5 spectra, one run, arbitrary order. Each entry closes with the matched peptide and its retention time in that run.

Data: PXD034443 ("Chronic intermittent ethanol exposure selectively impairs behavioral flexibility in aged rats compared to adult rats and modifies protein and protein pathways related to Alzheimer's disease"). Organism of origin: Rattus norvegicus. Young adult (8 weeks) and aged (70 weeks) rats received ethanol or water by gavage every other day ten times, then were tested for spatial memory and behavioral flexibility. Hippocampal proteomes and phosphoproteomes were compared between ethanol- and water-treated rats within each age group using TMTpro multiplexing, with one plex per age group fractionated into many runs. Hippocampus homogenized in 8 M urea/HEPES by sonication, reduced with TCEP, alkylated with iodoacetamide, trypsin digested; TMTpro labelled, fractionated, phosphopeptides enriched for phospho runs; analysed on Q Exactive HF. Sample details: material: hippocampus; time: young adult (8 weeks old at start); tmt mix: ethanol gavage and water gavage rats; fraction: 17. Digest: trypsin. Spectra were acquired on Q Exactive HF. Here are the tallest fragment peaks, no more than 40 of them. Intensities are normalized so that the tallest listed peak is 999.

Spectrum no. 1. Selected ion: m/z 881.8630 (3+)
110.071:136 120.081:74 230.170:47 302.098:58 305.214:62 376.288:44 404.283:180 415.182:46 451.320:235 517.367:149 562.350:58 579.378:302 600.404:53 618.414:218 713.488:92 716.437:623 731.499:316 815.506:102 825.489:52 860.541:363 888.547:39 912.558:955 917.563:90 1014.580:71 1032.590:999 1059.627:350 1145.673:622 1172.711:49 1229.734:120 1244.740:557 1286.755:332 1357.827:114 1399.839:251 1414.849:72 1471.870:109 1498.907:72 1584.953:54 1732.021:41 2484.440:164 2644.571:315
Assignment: (+304.21)-VLTLEGDLVLGGLFPVHQK(+304.21)
Certainty: near certain, 99%
Peak assignments: 110.071 is immonium H, 120.081 is immonium F, 302.098 is internal EGD, 305.214 is intact tag, 376.288 is a1, 404.283 is b1, 415.182 is internal LEGD, 451.320 is y1, 517.367 is b2, 562.350 is y2-NH3, 579.378 is y2, 600.404 is b3-H2O, 618.414 is b3, 713.488 is b4-H2O, 716.437 is y3, 731.499 is b4, 815.506 is y4, 860.541 is b5, 912.558 is y5, 917.563 is b6, 1014.580 is b7-H2O, 1032.590 is b7, 1059.627 is y6, 1145.673 is b8, 1172.711 is y7, 1229.734 is y8, 1244.740 is b9, 1286.755 is y9, 1357.827 is b10, 1399.839 is y10, 1414.849 is b11, 1471.870 is b12, 1498.907 is y11, 1584.953 is b13, 1732.021 is b14
tR = 98.8 min

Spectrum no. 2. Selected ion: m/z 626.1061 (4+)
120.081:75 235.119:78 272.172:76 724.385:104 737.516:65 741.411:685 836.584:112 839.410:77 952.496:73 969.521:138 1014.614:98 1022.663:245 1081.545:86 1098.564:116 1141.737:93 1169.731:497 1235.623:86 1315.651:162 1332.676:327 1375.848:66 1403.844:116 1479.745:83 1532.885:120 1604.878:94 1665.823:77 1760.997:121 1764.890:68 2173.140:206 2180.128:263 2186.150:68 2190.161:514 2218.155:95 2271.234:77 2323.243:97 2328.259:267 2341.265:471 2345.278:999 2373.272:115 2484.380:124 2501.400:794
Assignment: (+304.21)-K(+304.21)VWFPHELDGQGARPR
Certainty: near certain, 99%
Peak assignments: 120.081 is immonium F, 235.119 is internal PH, 272.172 is y2, 724.385 is y7-NH3, 737.516 is b1, 741.411 is y7, 836.584 is b2, 839.410 is y8-NH3, 952.496 is y9-NH3, 969.521 is y9, 1022.663 is b3, 1081.545 is y10-NH3, 1098.564 is y10, 1141.737 is a4, 1169.731 is b4, 1235.623 is y11, 1315.651 is y12-NH3, 1332.676 is y12, 1375.848 is a6, 1403.844 is b6, 1479.745 is y13, 1532.885 is b7, 1665.823 is y14, 1760.997 is b9, 1764.890 is y15, 2501.400 is precursor
tR = 46.6 min

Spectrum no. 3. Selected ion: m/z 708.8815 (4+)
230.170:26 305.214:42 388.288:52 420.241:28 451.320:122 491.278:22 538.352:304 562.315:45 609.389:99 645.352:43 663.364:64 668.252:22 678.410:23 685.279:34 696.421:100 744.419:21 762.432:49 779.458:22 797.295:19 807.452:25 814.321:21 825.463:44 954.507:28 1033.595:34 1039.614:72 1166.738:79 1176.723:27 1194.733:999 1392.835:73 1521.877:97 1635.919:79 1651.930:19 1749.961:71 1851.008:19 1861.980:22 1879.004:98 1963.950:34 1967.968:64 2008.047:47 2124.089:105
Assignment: (+304.21)-DAATVK(+304.21)PTENNEEESASK(+304.21)
Certainty: near certain, 99%
Peak assignments: 305.214 is intact tag, 420.241 is b1, 451.320 is y1, 491.278 is b2, 538.352 is y2, 562.315 is b3, 609.389 is y3, 645.352 is b4-H2O, 663.364 is b4, 678.410 is y4-H2O, 685.279 is internal PTENNE, 696.421 is y4, 744.419 is b5-H2O, 762.432 is b5, 807.452 is y5-H2O, 825.463 is y5, 954.507 is y6, 1166.738 is a6, 1176.723 is b6-H2O, 1194.733 is b6, 1392.835 is b8, 1521.877 is b9, 1635.919 is b10, 1749.961 is b11, 1851.008 is a12, 1861.980 is b12-NH3, 1879.004 is b12, 2008.047 is b13
tR = 38.1 min

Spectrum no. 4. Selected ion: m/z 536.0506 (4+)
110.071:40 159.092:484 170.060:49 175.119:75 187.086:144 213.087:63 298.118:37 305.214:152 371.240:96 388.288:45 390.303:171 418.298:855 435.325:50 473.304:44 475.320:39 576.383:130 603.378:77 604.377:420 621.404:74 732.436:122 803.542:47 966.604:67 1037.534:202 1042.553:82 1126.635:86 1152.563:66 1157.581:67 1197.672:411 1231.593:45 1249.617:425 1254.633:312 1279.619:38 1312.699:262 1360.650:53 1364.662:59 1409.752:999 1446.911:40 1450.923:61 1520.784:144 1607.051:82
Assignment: (+304.21)-LWQPDAC(+57.02)YK(+304.21)PVR
Certainty: near certain, 99%
Peak assignments: 159.092 is immonium W, 175.119 is y1, 213.087 is internal PD, 305.214 is intact tag, 371.240 is y3, 390.303 is a1, 418.298 is b1, 576.383 is a2, 604.377 is b2, 732.436 is b3, 803.542 is y4, 966.604 is y5, 1126.635 is y6, 1157.581 is b7-H2O, 1197.672 is y7, 1312.699 is y8, 1409.752 is y9, 1520.784 is y10-NH3
tR = 60.4 min

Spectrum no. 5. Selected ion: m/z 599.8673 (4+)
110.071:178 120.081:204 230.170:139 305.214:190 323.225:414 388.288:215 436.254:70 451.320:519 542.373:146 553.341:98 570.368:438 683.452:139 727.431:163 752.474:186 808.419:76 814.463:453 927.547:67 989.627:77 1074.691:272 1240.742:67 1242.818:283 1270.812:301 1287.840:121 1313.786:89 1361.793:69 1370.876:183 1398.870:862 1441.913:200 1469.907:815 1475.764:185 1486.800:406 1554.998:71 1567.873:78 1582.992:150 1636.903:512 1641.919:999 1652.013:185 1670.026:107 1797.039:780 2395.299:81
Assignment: (+304.21)-K(+304.21)HISPVQALSEFK(+304.21)
Certainty: near certain, 99%
Peak assignments: 110.071 is immonium H, 120.081 is immonium F, 305.214 is intact tag, 451.320 is y1, 727.431 is y3, 814.463 is y4, 927.547 is y5, 1074.691 is b4, 1242.818 is a6, 1270.812 is b6, 1370.876 is a7, 1398.870 is b7, 1441.913 is a8, 1469.907 is b8, 1554.998 is a9, 1582.992 is b9, 1641.919 is y12-H2O, 1652.013 is b10-H2O, 1670.026 is b10
tR = 47.6 min